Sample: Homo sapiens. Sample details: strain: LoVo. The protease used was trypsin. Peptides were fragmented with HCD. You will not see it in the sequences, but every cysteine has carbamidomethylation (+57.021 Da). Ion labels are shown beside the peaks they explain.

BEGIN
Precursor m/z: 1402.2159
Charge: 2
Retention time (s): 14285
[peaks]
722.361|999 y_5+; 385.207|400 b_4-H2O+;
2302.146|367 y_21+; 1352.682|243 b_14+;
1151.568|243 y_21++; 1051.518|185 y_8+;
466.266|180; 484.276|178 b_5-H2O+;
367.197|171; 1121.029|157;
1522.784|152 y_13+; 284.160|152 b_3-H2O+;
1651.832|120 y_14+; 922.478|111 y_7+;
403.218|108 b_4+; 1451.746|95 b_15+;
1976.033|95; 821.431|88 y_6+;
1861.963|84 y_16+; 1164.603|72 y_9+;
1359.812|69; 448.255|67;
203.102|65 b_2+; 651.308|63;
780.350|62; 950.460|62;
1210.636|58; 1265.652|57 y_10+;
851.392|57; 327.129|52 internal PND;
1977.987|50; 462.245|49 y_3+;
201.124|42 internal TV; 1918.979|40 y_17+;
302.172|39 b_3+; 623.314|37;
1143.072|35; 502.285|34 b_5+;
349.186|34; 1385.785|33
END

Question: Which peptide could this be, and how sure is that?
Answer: TTVTVPNDGGPIEAVSTIETVPYWTR, probability 99%

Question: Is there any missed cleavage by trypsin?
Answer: The peptide contains none.

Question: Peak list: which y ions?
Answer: y3, y5, y6, y7, y8, y9, y10, y13, y14, y16, y17 and y21.